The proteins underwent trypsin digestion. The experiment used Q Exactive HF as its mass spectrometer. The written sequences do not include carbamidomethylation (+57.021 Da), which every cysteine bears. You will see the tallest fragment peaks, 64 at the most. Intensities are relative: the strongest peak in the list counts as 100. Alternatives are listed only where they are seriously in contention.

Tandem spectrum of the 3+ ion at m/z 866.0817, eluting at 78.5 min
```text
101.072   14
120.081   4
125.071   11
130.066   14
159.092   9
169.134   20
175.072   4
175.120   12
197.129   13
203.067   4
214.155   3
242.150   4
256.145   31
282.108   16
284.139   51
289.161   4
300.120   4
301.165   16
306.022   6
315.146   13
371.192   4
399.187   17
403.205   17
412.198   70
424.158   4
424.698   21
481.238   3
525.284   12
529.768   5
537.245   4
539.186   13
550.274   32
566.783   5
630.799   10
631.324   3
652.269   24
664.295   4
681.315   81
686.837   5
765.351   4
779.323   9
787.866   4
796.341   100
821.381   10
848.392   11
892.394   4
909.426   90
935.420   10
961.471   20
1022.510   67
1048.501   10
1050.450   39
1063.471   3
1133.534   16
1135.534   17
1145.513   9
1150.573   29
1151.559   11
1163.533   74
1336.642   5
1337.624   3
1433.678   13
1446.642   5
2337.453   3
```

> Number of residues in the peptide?
The peptide is 22 residues long.

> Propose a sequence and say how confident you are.
DSPVIDGHNDLPWQLLDMFNNR (99%)

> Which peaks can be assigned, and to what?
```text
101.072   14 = Q immonium
120.081   4 = F immonium
125.071   11 = ?
130.066   14 = ?
159.092   9 = W immonium
169.134   20 = internal-PV-CO
175.072   4 = a2
175.120   12 = y1
197.129   13 = internal-PV
203.067   4 = b2
214.155   3 = internal-QL-CO
242.150   4 = internal-QL
256.145   31 = internal-PW-CO
282.108   16 = b3-H2O
284.139   51 = internal-PW
289.161   4 = y2
300.120   4 = b3
301.165   16 = ?
306.022   6 = ?
315.146   13 = internal-WQ
371.192   4 = a4
399.187   17 = b4
403.205   17 = y3
412.198   70 = internal-PWQ
424.158   4 = internal-DGHN
424.698   21 = ?
481.238   3 = ?
525.284   12 = internal-LPWQ
529.768   5 = ?
537.245   4 = ?
539.186   13 = ?
550.274   32 = y4
566.783   5 = y9-H2O(2+)
630.799   10 = b12(2+)
631.324   3 = ?
652.269   24 = ?
664.295   4 = y5-NH3
681.315   81 = y5
686.837   5 = ?
765.351   4 = ?
779.323   9 = y6-NH3
787.866   4 = b14(2+)
796.341   100 = y6
821.381   10 = b8
848.392   11 = ?
892.394   4 = y7-NH3
909.426   90 = y7
935.420   10 = b9
961.471   20 = ?
1022.510   67 = y8
1048.501   10 = ?
1050.450   39 = b10
1063.471   3 = ?
1133.534   16 = y9-NH3
1135.534   17 = a11
1145.513   9 = b11-H2O
1150.573   29 = y9
1151.559   11 = ?
1163.533   74 = b11
1336.642   5 = y10
1337.624   3 = ?
1433.678   13 = ?
1446.642   5 = ?
2337.453   3 = ?
```

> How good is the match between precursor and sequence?
By calculation the m/z is 866.0798, which means an error of +2.2 ppm.